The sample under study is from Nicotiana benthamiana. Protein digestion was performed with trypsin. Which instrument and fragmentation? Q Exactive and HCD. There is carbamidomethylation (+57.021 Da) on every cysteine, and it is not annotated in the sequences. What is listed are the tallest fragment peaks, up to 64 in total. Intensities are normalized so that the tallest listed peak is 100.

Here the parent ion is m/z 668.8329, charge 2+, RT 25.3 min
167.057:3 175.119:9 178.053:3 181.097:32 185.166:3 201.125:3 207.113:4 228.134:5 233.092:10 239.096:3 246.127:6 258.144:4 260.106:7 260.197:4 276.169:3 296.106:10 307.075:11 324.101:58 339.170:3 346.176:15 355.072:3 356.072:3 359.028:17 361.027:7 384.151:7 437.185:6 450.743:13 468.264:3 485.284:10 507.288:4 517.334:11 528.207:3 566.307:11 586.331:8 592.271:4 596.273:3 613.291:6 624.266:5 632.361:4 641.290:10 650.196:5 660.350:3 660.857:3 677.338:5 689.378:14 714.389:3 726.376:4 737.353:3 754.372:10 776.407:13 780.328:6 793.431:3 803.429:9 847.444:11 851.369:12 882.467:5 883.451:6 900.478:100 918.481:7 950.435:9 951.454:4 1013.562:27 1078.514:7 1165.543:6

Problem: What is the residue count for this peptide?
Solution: Its length is 12 residues.

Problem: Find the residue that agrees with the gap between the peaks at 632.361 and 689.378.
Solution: The spacing comes out at 57.017. That corresponds to glycine (G), residue mass 57.021.

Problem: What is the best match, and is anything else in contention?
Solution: {"YCLPNGDSGIIK": 0.99}

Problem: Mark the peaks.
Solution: internal SGI 258.144 | y2 260.197 | a2 296.106 | b2 324.101 | internal PNGD 384.151 | b3 437.185 | y9^2+ 450.743 | y10^2+ 507.288 | y5 517.334 | internal PNGDSG 528.207 | y6 632.361 | y7 689.378 | y8 803.429 | y9-H2O 882.467 | y9-NH3 883.451 | y9 900.478 | y10 1013.562

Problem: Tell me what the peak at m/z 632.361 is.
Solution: The annotation at m/z 632.361 is y6, which stands for the last 6 residues (DSGIIK), charge 1+.